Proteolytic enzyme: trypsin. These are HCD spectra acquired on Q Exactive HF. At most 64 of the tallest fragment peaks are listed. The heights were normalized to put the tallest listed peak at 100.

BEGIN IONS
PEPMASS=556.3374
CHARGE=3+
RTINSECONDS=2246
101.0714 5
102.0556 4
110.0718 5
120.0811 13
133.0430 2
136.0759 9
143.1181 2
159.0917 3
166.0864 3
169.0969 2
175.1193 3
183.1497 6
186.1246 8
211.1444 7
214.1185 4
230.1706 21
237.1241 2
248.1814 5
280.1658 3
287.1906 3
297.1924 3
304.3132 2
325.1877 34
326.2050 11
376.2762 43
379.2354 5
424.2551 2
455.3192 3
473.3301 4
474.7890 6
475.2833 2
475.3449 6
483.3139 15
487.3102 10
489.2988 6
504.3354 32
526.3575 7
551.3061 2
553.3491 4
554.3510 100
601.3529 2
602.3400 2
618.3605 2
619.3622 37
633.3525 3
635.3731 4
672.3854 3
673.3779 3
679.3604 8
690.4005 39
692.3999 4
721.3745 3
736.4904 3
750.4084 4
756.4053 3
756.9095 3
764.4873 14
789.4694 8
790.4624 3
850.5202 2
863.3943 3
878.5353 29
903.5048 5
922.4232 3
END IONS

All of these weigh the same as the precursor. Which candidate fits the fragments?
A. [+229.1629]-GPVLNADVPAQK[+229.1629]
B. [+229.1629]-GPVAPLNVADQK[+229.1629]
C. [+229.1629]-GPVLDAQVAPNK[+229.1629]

Candidate B, [+229.1629]-GPVAPLNVADQK[+229.1629]. b and y ions matched in the spectrum: 4 for A, 11 for B and 4 for C.

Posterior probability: 0.99
Fragment annotation: {"376.2762": "y1", "504.3354": "y2", "619.3622": "y3", "690.4005": "y4", "789.4694": "y5", "903.5048": "y6", "287.1906": "b1", "483.3139": "b3", "554.3510": "b4", "764.4873": "b6", "878.5353": "b7", "487.3102": "y2-NH3", "601.3529": "y3-H2O", "602.3400": "y3-NH3", "672.3854": "y4-H2O", "673.3779": "y4-NH3", "455.3192": "a3", "526.3575": "a4", "736.4904": "a6", "169.0969": "internal AP", "183.1497": "internal PL-CO", "186.1246": "internal NV-CO", "211.1444": "internal PL", "214.1185": "internal NV", "325.1877": "internal PLN", "424.2551": "internal PLNV", "101.0714": "imm(Q)", "230.1706": "intact tag"}